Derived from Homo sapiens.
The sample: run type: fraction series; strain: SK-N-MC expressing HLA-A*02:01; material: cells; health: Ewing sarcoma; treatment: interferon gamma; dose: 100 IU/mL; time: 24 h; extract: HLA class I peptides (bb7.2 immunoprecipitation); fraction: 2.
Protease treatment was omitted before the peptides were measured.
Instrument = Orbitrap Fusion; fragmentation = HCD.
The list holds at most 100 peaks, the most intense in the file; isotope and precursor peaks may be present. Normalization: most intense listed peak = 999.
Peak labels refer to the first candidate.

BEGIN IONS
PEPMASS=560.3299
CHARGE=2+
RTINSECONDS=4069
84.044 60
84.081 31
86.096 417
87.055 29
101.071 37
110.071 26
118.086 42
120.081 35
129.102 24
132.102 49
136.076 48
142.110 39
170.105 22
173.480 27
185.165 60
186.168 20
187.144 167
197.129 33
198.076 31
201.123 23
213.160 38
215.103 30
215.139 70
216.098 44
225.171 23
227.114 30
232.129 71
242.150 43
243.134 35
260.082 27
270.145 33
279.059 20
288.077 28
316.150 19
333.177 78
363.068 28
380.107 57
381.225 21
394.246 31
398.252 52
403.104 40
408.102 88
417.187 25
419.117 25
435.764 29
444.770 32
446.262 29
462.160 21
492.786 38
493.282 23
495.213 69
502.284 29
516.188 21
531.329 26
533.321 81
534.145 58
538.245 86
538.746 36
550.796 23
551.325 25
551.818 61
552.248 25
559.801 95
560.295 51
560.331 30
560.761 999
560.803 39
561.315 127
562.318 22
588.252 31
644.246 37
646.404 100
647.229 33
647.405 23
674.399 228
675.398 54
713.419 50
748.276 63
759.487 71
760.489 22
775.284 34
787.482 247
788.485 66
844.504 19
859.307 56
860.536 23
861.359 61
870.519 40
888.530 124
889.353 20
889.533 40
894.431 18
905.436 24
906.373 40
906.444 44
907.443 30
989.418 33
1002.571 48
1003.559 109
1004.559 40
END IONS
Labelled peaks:
84.044 → Q-NH3 immonium
86.096 → L/I immonium
87.055 → N immonium
101.071 → Q immonium
118.086 → y(1)
136.076 → Y immonium
215.103 → y(2)-NH3
232.129 → y(2)
316.150 → y(3)-NH3
333.177 → y(3)
381.225 → b(3)-NH3
394.246 → b(6)++
398.252 → b(3)
435.764 → b(7)-H2O++
444.770 → b(7)++
446.262 → y(4)
492.786 → b(8)-H2O++
493.282 → b(8)-H2O++ isotope
551.325 → precursor-H2O++
551.818 → precursor-NH3++
560.331 → precursor++
646.404 → a(5)
647.405 → a(5) isotope
674.399 → b(5)
675.398 → b(5) isotope
759.487 → a(6)
760.489 → a(6) isotope
787.482 → b(6)
788.485 → b(6) isotope
860.536 → a(7)
870.519 → b(7)-H2O
888.530 → b(7)
889.533 → b(7) isotope
1002.571 → b(8)
Likeliest peptide: RLQYIITNV - almost certain, 99%
Elemental formula: C51H86N14O14 | Explained intensity: 38% | Bonds covered: 5 of 8 | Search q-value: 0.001 | Protein: Ubiquitin-conjugating enzyme E2 variant 3 (UEVLD, Q8IX04) | Species: Homo sapiens | Neutral mass: 1118.645 Da | Residues the ladder does not order: R1-Q3, Y4-I5